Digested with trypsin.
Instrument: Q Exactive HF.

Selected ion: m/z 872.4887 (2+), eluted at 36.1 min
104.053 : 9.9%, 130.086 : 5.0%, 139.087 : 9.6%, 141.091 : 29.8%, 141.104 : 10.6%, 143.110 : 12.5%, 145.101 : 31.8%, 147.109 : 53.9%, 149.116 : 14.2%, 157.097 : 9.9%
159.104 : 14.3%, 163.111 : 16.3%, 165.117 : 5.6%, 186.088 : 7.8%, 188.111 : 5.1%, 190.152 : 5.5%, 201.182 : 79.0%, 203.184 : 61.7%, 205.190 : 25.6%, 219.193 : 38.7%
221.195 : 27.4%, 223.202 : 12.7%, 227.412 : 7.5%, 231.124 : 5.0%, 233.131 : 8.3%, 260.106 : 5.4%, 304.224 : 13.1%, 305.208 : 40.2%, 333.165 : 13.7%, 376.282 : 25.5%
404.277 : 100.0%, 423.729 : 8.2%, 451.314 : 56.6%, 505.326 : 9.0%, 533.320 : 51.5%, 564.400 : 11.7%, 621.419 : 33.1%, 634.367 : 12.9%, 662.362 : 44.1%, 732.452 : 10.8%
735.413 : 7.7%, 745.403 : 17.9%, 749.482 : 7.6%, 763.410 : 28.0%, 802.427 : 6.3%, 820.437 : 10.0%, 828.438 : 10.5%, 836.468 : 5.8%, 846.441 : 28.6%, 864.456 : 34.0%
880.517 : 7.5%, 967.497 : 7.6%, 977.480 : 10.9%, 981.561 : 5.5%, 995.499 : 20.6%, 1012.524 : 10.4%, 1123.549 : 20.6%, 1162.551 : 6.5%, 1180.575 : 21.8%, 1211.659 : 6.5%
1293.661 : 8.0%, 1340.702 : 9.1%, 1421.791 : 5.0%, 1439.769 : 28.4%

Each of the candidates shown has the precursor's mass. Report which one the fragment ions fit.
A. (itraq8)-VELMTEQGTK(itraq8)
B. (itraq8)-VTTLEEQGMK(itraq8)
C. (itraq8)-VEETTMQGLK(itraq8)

It is C, (itraq8)-VEETTMQGLK(itraq8).

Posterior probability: 99%
Assigned peaks:
- 104.053: M immonium
- 186.088: int(QG)
- 260.106: int(MQ)
- 305.208: cleaved tag
- 376.282: a1
- 404.277: b1
- 451.314: y1
- 505.326: a2
- 533.320: b2
- 564.400: y2
- 621.419: y3
- 634.367: a3
- 662.362: b3
- 732.452: y4-NH3
- 735.413: a4
- 745.403: b4-H2O
- 749.482: y4
- 763.410: b4
- 846.441: b5-H2O
- 864.456: b5
- 880.517: y5
- 967.497: a6
- 977.480: b6-H2O
- 981.561: y6
- 995.499: b6
- 1123.549: b7
- 1162.551: b8-H2O
- 1180.575: b8
- 1211.659: y8
- 1293.661: b9
- 1340.702: y9